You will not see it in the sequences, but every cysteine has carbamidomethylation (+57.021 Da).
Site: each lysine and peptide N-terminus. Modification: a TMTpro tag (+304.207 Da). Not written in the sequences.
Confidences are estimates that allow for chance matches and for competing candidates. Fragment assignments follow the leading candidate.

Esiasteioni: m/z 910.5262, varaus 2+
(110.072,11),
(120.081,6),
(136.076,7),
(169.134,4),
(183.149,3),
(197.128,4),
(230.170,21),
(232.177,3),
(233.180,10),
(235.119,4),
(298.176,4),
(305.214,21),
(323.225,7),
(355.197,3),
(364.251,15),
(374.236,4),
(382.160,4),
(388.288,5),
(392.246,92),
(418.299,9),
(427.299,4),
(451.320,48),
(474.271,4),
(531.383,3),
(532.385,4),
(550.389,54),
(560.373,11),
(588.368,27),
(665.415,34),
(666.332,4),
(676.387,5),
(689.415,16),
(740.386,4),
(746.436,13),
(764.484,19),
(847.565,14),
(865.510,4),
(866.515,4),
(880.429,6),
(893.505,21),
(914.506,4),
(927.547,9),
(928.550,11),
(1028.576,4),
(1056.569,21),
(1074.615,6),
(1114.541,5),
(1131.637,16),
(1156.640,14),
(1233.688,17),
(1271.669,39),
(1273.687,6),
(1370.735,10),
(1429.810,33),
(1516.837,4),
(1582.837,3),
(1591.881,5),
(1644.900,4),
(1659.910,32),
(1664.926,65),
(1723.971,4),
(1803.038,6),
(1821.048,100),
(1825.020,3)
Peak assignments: y1 +K 451.320; y2 +V 550.389; y3 +D 665.415; y4 +V 764.484; y5 +Y 927.547; y6 +F 1074.615; y7 +G 1131.637; b1 +S 392.246; b3 +PV 588.368; b4 +T 689.415; b5 +G 746.436; b6 +F 893.505; b7 +Y 1056.569; a1 364.251; a3 560.373; a6 865.510; a7 1028.576; internal PV-CO 169.134; internal PV 197.128; internal PVT 298.176; internal PVTG 355.197; imm(F) 120.081; imm(Y) 136.076; whole tag 305.214; a6 isotope 866.515
Likeliest peptide: SPVTGFYVDVK (confidence 99%)
Chemical formula: C73[13C]14H136N14[15N]4O23
Explained intensity: 48%
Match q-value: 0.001
Species: Python bivittatus
Stretches of unproven order: P2-V3

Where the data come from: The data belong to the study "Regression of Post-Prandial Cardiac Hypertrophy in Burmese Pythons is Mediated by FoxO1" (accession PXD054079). In terms of species, the sample is from Python bivittatus. Recorded for this sample: material: heart ventricle tissue; mixed: pooled feeding timepoints (TMT multiplex). Protease used: trypsin. For these measurements the instrument was Q Exactive HF-X. The peak lists were processed by MaxQuant, which moves fragments of known charge to their 1+ m/z.